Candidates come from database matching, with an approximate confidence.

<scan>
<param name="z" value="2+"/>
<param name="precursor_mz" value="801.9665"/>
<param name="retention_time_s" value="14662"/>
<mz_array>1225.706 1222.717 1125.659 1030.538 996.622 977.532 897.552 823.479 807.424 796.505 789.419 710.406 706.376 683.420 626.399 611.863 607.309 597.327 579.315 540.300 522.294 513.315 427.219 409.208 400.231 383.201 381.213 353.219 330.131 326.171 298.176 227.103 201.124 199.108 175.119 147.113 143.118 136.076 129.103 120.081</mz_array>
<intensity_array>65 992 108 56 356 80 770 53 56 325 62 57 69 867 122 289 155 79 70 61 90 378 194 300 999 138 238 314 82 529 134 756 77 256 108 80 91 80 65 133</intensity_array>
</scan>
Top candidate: (pyro)-QVGLPEVTLGLLPGAR
Chance of being right: 0.99
Modifications: cyclisation to pyroglutamate on the N-terminus
Elemental formula: C73H123N19O21
Calculated mass: 1601.9141 Da
Error: +2.7 ppm
Share of listed intensity explained: 87%
Bond coverage: 10 of 15
Protein's organism: Homo sapiens
Stretches of unproven order: Q1-L4, P13-A15
Peak assignments: 400.231 y4, 1222.717 y12, 683.420 y7, 897.552 y9, 227.103 internal PE, 326.171 internal PEV, 513.315 y5, 996.622 y10, 796.505 y8, 353.219 a4, 611.863 y12^2+, 199.108 internal PE-CO, 381.213 b4, 427.219 internal PEVT, 607.309 b6, 383.201 y4-NH3, 626.399 y6, 1125.659 y11, 175.119 y1, 977.532 b10, 597.327 internal PEVTLG, 201.124 internal VT, 579.315 a6, 706.376 b7, 789.419 b8-H2O, 540.300 internal PEVTL, 807.424 b8

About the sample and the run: The sample originates from Homo sapiens. Conditions of this sample: material: cell line; strain: OVISE. Fragmentation type: HCD.